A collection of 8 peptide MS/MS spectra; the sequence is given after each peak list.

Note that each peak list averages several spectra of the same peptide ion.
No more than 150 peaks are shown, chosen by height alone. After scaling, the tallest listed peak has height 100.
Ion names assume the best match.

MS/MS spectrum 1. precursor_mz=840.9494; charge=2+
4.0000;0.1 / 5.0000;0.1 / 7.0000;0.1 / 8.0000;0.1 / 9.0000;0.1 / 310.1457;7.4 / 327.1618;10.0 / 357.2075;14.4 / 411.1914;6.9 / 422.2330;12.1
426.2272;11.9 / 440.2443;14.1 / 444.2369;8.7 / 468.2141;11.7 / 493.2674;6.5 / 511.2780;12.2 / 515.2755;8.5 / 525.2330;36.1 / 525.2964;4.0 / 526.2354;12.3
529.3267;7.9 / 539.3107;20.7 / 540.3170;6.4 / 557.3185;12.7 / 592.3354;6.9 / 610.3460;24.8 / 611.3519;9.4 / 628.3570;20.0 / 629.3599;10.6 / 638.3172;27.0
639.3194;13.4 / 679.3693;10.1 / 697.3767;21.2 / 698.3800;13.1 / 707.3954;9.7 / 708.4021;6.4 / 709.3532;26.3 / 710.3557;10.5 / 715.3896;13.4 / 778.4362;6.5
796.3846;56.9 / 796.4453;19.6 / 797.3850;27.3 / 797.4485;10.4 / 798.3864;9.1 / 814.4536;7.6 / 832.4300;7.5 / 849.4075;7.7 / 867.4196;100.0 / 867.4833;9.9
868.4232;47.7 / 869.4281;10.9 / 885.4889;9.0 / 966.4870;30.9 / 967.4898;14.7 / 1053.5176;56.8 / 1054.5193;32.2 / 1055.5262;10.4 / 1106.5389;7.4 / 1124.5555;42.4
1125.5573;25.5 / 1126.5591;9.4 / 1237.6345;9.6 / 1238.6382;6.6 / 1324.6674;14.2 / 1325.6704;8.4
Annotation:
y3: 310.15
y4: 411.19
y5: 468.21
y6: 525.23
y7: 638.32
y8: 709.35
y9: 796.38
y10: 867.42
y11: 966.49
y12: 1053.52
y13: 1124.56
y14: 1237.63
y15: 1324.67
b4: 357.21
b5: 444.24
b6: 557.32
b7: 628.36
b8: 715.39
b9: 814.45
b10: 885.49
y10-H2O: 849.41
y13-H2O: 1106.54
b5-H2O: 426.23
b6-H2O: 539.31
b7-H2O: 610.35
b8-H2O: 697.38
b9-H2O: 796.45
b10-H2O: 867.48
a6: 529.33
prec-NH3²⁺: 832.43
y6 M+1: 526.24
b6-H2O M+1: 540.32
b7-H2O M+1: 611.35
b7 M+1: 629.36
y7 M+1: 639.32
b8-H2O M+1: 698.38
y8 M+1: 710.36
y9 M+1: 797.39
b9-H2O M+1: 797.45
y9 M+2: 798.39
y10 M+1: 868.42
y10 M+2: 869.43
y11 M+1: 967.49
y12 M+1: 1054.52
y12 M+2: 1055.53
y13 M+1: 1125.56
y13 M+2: 1126.56
y14 M+1: 1238.64
y15 M+1: 1325.67
ID: GSIVSLASVASAIGGTGPH [firm]
PTMs: none
Cleavages seen: 13 of 18
Stretches of unproven order: G1-V4, G17-H19

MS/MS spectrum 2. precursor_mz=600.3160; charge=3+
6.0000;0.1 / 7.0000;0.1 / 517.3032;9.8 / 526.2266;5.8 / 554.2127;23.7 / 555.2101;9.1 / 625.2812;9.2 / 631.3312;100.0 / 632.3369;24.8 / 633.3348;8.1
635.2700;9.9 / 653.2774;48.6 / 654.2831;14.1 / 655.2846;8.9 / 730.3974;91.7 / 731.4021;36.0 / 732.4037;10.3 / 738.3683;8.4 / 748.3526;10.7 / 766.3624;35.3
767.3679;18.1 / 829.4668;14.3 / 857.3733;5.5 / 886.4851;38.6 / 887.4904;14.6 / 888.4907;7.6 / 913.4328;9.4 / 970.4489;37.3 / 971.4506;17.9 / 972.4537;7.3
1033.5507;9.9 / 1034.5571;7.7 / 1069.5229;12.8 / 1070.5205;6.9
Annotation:
y5: 631.33
y6: 730.40
y7: 829.47
y8: 886.49
y9: 1033.55
b5: 554.21
b6: 653.28
b7: 766.36
b8: 913.43
b9: 970.45
b10: 1069.52
b6-H2O: 635.27
b7-H2O: 748.35
a6: 625.28
a7: 738.37
b5 M+1: 555.21
y5 M+1: 632.34
y5 M+2: 633.33
b6 M+1: 654.28
b6 M+2: 655.28
y6 M+1: 731.40
y6 M+2: 732.40
b7 M+1: 767.37
y8 M+1: 887.49
y8 M+2: 888.49
b9 M+1: 971.45
b9 M+2: 972.45
y9 M+1: 1034.56
b10 M+1: 1070.52
ID: EESHAVIFGVVDEVLR [good]
PTMs: none
Cleavages seen: 7 of 15
Stretches of unproven order: E1-A5, D12-R16

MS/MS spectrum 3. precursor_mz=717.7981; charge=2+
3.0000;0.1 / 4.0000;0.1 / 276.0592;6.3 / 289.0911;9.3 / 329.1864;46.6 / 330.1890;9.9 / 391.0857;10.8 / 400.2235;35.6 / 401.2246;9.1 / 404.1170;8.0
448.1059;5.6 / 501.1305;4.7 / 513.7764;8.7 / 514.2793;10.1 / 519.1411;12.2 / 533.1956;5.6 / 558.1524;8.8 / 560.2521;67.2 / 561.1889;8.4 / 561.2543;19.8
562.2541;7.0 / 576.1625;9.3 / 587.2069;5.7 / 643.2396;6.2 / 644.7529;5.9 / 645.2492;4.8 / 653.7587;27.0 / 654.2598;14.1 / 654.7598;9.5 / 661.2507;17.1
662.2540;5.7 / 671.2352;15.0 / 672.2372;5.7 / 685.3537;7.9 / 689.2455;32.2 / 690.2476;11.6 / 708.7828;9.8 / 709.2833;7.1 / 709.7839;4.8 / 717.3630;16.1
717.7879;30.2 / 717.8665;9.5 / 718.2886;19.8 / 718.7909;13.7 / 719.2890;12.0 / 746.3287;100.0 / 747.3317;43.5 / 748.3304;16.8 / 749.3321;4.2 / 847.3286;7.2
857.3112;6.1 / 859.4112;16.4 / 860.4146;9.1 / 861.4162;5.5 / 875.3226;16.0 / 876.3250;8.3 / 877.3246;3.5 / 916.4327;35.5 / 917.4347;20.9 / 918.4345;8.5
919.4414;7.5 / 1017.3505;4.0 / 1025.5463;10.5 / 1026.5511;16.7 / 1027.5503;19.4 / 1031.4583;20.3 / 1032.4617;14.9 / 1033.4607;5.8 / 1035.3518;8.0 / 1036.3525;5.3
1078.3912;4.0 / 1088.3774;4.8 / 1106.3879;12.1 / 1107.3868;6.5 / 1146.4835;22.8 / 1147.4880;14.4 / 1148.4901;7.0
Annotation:
y3: 329.19
y4: 400.22
y5: 560.25
y6: 746.33
y7: 859.41
y8: 916.43
y9: 1031.46
y10: 1146.48
y11²⁺: 653.76
b3: 289.09
b4: 404.12
b5: 519.14
b6: 576.16
b7: 689.25
b8: 875.32
b9: 1035.35
b10: 1106.39
y11-H2O²⁺: 644.75
b5-H2O: 501.13
b6-H2O: 558.15
b7-H2O: 671.24
b8-H2O: 857.31
b10-H2O: 1088.38
a7: 661.25
a8: 847.33
a10: 1078.39
prec-H2O²⁺: 708.78
prec²⁺: 717.79
C(cam)D internal: 276.06
C(cam)DD internal: 391.09
C(cam)DDG internal: 448.11
y3 M+1: 330.19
y4 M+1: 401.22
y5 M+1: 561.25
y5 M+2: 562.25
y11-H2O²⁺ M+1: 645.25
y11²⁺ M+1: 654.26
y11²⁺ M+2: 654.76
a7 M+1: 662.25
b7-H2O M+1: 672.24
b7 M+1: 690.25
prec-H2O²⁺ M+1: 709.28
prec-H2O²⁺ M+2: 709.78
prec²⁺ M+1: 718.29
prec²⁺ M+2: 718.79
prec²⁺ M+3: 719.29
y6 M+1: 747.33
y6 M+2: 748.33
y6 M+3: 749.33
y7 M+1: 860.41
y7 M+2: 861.42
b8 M+1: 876.33
b8 M+2: 877.32
y8 M+1: 917.43
y8 M+2: 918.43
y8 M+3: 919.44
y9 M+1: 1032.46
y9 M+2: 1033.46
b9 M+1: 1036.35
b10 M+1: 1107.39
y10 M+1: 1147.49
y10 M+2: 1148.49
ID: GAC(cam)DDGLWC(cam)APGR [firm]
PTMs: carbamidomethylation on C3 and carbamidomethylation on C9
Cleavages seen: 9 of 12
Stretches of unproven order: G1-A2, P11-R13

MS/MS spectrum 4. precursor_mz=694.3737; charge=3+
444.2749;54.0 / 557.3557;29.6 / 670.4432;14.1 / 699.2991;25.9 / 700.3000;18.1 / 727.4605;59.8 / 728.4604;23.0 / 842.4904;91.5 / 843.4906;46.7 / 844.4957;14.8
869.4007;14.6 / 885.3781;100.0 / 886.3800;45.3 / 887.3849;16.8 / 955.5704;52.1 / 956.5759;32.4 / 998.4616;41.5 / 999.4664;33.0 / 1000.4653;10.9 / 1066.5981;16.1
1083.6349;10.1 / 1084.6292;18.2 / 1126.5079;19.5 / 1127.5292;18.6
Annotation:
y4: 444.27
y5: 557.36
y6: 670.44
y7: 727.46
y8: 842.49
y9: 955.57
y10: 1083.63
b6: 699.30
b7: 885.38
b8: 998.46
b9: 1126.51
y10-NH3: 1066.60
b6 M+1: 700.30
y7 M+1: 728.46
y8 M+1: 843.49
y8 M+2: 844.50
b7 M+1: 886.38
b7 M+2: 887.38
y9 M+1: 956.58
b8 M+1: 999.47
b8 M+2: 1000.47
b9 M+1: 1127.53
ID: FLDHDAWIQLDGILPSLK [firm]
PTMs: none
Cleavages seen: 9 of 17
Stretches of unproven order: F1-A6, P15-K18

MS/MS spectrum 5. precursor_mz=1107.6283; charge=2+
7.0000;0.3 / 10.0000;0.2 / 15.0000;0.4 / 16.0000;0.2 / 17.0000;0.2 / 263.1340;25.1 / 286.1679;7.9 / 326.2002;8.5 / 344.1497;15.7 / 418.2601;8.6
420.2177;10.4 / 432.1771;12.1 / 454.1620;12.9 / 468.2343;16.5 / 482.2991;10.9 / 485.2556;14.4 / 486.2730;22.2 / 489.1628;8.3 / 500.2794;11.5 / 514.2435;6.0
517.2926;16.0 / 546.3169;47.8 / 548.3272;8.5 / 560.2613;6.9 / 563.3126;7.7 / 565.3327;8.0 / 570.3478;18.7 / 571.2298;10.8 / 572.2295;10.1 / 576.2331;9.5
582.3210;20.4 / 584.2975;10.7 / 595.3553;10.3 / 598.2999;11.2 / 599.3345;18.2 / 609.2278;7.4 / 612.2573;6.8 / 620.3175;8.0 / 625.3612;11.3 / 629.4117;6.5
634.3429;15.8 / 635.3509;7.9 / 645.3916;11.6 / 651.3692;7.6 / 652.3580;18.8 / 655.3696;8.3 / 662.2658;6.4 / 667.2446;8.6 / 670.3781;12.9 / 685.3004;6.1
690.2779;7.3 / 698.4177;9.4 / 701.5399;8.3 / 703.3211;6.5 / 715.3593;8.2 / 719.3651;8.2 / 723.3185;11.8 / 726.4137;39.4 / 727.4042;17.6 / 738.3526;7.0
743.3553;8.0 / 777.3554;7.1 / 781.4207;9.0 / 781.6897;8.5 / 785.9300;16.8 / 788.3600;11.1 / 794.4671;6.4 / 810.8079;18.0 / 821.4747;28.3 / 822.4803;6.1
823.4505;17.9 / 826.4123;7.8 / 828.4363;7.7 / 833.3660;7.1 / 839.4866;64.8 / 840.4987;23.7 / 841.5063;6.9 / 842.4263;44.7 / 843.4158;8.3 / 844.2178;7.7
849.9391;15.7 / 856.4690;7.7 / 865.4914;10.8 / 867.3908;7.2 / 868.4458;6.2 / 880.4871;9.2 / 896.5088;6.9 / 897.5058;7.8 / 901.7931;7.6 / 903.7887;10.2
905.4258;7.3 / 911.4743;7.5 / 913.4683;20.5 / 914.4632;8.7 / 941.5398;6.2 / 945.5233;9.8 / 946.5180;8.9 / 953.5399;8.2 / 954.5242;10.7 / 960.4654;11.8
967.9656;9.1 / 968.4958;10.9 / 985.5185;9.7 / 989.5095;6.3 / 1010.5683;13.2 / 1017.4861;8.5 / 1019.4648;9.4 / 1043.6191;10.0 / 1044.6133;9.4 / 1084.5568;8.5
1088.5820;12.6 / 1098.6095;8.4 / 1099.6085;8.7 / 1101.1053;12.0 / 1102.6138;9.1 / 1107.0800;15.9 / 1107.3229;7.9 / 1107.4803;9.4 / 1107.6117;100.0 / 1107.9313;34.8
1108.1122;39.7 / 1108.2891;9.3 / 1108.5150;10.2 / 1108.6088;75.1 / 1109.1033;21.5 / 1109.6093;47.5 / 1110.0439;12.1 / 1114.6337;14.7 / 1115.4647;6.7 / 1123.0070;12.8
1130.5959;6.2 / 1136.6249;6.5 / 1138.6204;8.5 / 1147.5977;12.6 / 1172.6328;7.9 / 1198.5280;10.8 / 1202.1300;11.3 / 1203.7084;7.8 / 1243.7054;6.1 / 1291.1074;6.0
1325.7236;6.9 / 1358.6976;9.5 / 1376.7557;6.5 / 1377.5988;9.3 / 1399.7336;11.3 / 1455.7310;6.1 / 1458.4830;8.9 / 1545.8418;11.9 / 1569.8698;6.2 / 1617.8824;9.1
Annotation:
y4: 418.26
y6: 546.32
y7: 645.39
y11: 1043.62
y12: 1114.63
y17: 1545.84
y19²⁺: 865.49
b5: 485.26
b8: 726.41
b9: 839.49
b10: 896.51
b11: 953.54
b15: 1399.73
b17: 1569.87
y8-NH3: 727.40
y13-H2O: 1243.71
y15-NH3: 1358.70
y19-H2O²⁺: 856.47
b5-NH3: 468.23
b7-H2O: 651.37
b7-NH3: 652.36
b9-H2O: 821.47
a8: 698.42
prec-H2O²⁺: 1098.61
prec²⁺: 1107.61
b9-H2O M+1: 822.48
b9 M+1: 840.50
b9 M+2: 841.51
b10 M+1: 897.51
y11 M+1: 1044.61
prec²⁺ M+1: 1108.11
prec²⁺ M+2: 1108.61
prec²⁺ M+3: 1109.10
ID: GSLNLLAGLGGFAVEAVVGAAVTK [good]
PTMs: none
Cleavages seen: 12 of 23
Stretches of unproven order: G1-L5, L6-A7, V14-E15, A16-V17, G19-A20, A21-K24

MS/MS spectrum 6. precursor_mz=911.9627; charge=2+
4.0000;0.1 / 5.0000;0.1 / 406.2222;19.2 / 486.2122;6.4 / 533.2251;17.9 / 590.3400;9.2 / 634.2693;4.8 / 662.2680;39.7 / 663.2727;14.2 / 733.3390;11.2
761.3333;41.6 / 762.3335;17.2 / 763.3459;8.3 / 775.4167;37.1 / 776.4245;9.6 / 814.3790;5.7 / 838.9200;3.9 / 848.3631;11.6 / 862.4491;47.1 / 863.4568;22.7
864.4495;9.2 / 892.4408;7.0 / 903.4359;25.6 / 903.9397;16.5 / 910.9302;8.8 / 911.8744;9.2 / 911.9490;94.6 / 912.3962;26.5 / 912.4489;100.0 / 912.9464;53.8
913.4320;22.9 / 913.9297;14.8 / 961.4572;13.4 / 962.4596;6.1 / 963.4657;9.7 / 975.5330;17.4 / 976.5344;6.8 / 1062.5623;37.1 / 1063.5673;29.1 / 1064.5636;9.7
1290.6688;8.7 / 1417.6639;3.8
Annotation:
y4: 406.22
y6: 590.34
y8: 775.42
y9: 862.45
y10: 975.53
y11: 1062.56
y13: 1290.67
b4: 533.23
b5: 662.27
b6: 761.33
b7: 848.36
b13: 1417.66
a5: 634.27
a6: 733.34
prec-NH3²⁺: 903.44
prec²⁺: 911.95
EQEV internal: 486.21
b5 M+1: 663.27
b6 M+1: 762.33
b6 M+2: 763.35
y8 M+1: 776.42
y9 M+1: 863.46
y9 M+2: 864.45
prec-NH3²⁺ M+1: 903.94
prec²⁺ M+1: 912.45
prec²⁺ M+2: 912.95
y10 M+1: 976.53
y11 M+1: 1063.57
y11 M+2: 1064.56
ID: FQEQEVSLSGQLASATK [firm]
PTMs: none
Cleavages seen: 8 of 16
Stretches of unproven order: F1-Q4, G10-Q11, L12-A13, S14-K17

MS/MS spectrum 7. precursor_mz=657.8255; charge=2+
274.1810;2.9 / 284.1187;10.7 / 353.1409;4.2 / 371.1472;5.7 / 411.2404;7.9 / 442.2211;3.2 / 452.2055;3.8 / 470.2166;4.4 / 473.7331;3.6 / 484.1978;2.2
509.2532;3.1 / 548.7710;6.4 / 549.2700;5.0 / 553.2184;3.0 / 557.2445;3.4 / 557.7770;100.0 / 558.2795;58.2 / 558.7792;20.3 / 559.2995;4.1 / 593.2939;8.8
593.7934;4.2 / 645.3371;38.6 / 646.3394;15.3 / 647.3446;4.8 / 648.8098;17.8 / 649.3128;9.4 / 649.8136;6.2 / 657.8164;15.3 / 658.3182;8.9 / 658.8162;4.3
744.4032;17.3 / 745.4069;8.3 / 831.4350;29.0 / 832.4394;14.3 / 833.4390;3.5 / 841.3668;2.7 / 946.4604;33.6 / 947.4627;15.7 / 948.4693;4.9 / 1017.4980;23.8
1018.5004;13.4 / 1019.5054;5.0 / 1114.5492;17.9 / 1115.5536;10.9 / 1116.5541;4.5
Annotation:
y2: 274.18
y3: 411.24
y5: 645.34
y6: 744.40
y7: 831.44
y8: 946.46
y8²⁺: 473.73
y9: 1017.50
y9²⁺: 509.25
y10: 1114.55
y10²⁺: 557.78
y11²⁺: 593.29
b5: 484.20
y10-H2O²⁺: 548.77
b6-H2O: 553.22
prec-H2O²⁺: 648.81
prec²⁺: 657.82
PAD internal: 284.12
PADS internal: 371.15
PADSV internal: 470.22
PADSVS internal: 557.24
y10-H2O²⁺ M+1: 549.27
y10²⁺ M+1: 558.28
y10²⁺ M+2: 558.78
y11²⁺ M+1: 593.79
y5 M+1: 646.34
y5 M+2: 647.34
prec-H2O²⁺ M+1: 649.31
prec-H2O²⁺ M+2: 649.81
prec²⁺ M+1: 658.32
prec²⁺ M+2: 658.82
y6 M+1: 745.41
y7 M+1: 832.44
y7 M+2: 833.44
y8 M+1: 947.46
y8 M+2: 948.47
y9 M+1: 1018.50
y9 M+2: 1019.51
y10 M+1: 1115.55
y10 M+2: 1116.55
ID: EAPADSVSFHVR [firm]
PTMs: none
Cleavages seen: 9 of 11
Stretches of unproven order: S8-F9, V11-R12

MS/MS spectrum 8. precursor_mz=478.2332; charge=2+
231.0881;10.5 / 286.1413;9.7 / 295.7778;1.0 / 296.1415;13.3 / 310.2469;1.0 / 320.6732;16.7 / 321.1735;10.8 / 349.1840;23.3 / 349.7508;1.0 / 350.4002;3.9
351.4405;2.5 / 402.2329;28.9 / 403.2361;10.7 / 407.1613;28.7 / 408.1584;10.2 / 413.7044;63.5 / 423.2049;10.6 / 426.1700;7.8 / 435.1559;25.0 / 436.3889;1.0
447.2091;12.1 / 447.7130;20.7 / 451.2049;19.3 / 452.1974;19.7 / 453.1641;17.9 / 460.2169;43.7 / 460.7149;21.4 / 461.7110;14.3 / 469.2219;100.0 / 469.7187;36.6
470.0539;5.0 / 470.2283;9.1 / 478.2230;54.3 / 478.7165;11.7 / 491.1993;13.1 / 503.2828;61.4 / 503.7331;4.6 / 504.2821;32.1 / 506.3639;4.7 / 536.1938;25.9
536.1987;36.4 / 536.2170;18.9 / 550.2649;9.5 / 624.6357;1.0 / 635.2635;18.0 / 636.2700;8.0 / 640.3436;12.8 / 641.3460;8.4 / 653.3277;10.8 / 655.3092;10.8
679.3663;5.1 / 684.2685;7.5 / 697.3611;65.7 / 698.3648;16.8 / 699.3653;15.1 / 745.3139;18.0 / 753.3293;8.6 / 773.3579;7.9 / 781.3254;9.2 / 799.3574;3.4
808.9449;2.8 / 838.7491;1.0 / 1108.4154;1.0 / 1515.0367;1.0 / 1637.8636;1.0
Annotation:
y3: 402.23
y4: 503.28
y5: 640.34
y5²⁺: 320.67
y6: 697.36
y6²⁺: 349.18
y7²⁺: 413.70
b4: 453.16
b7: 781.33
y2-NH3: 286.14
b4-H2O: 435.16
b5-H2O: 536.20
b6-H2O: 635.26
a7: 753.33
prec-H2O²⁺: 469.22
prec²⁺: 478.22
y5²⁺ M+1: 321.17
y3 M+1: 403.24
prec-H2O²⁺ M+1: 469.72
prec-H2O²⁺ M+2: 470.23
prec²⁺ M+1: 478.72
y4 M+1: 504.28
b6-H2O M+1: 636.27
y5 M+1: 641.35
y6 M+1: 698.36
y6 M+2: 699.37
ID: EEGHTVQR [firm]
PTMs: none
Cleavages seen: 6 of 7
Stretches of unproven order: V6-Q7

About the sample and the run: organism=Zea mays. Fragmentation was done with CID.